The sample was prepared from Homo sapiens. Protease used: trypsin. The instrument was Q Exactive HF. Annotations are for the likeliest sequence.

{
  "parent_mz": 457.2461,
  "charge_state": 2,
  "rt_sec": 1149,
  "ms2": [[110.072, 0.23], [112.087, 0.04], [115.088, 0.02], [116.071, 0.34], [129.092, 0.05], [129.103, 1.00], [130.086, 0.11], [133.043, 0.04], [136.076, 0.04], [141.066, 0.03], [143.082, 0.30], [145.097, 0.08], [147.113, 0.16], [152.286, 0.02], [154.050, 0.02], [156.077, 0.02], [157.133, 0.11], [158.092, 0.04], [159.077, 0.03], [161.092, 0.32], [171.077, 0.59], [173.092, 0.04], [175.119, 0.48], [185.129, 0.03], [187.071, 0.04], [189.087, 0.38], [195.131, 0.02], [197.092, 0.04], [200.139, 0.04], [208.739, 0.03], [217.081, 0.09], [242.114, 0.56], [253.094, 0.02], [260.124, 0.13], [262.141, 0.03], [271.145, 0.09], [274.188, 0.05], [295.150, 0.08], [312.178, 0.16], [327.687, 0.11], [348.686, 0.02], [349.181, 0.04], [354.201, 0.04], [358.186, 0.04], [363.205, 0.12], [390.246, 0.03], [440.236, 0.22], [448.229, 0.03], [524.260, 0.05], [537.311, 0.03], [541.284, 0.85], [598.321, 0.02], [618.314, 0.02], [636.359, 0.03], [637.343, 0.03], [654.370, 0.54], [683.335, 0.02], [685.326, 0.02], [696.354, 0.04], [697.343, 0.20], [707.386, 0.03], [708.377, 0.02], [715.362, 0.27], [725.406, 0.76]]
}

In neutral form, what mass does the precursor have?
912.478 Da, which is the difference m/z − 1.00728 multiplied by 2.

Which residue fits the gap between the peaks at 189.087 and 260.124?
Here the gap is 71.037, a match for alanine (A) with its residue mass of 71.037.

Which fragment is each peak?
175.119 y1 +R; 312.178 y2 +H; 440.236 y3 +Q; 541.284 y4 +T; 271.145 y4++; 654.370 y5 +L; 327.687 y5++; 725.406 y6 +A; 363.205 y6++; 189.087 b2 +ST; 260.124 b3 +A; 158.092 y1-NH3; 295.150 y2-NH3; 524.260 y4-NH3; 262.141 y4-H2O++; 636.359 y5-H2O; 637.343 y5-NH3; 708.377 y6-NH3; 354.201 y6-H2O++; 171.077 b2-H2O; 242.114 b3-H2O; 161.092 a2; 145.097 TA-CO internal; 157.133 AL-CO internal; 173.092 TA internal; 185.129 AL internal; 110.072 immonium H; 112.087 immonium R-NH3

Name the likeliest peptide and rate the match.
{"STALTQHR": "99%"}

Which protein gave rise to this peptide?
E3 ubiquitin-protein ligase UBR1 (UBR1, Q8IWV7), residues 1123 to 1130.

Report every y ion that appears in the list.
y1, y2, y3, y4, y5 and y6.

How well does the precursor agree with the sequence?
The calculated m/z equals 457.2461; accordingly, the error equals -0.1 ppm.

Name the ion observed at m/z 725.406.
m/z: 725.406 | Ion: y6 | Description: the last 6 residues (ALTQHR), charge 1+